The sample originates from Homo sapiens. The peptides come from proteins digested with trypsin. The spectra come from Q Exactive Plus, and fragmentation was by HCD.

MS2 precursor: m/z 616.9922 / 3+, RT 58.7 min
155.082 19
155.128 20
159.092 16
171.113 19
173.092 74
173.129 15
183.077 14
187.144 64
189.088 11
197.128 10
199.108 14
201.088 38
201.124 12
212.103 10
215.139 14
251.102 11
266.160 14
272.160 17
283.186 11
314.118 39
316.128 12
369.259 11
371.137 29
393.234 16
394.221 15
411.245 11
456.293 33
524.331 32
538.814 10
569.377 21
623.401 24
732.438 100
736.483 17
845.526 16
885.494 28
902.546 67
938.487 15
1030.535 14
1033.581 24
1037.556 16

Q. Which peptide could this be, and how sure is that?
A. TAVWEEGPGGELVIQQK(+8.01) (very strong, 99%)

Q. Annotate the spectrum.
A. 155.08 (b2-H2O), 155.13 (y1), 159.09 (Imm-W), 173.09 (b2), 212.10 (GPG internal), 266.16 (y2-NH3), 272.16 (b3), 283.19 (y2), 393.23 (y3-H2O), 394.22 (y3-NH3), 411.25 (y3), 524.33 (y4), 538.81 (y10(2+)), 623.40 (y5), 736.48 (y6)

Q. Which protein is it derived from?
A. GTPase Era, mitochondrial (ERAL1, O75616), residues 372 to 388.

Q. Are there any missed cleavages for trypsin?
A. Missed sites: 0.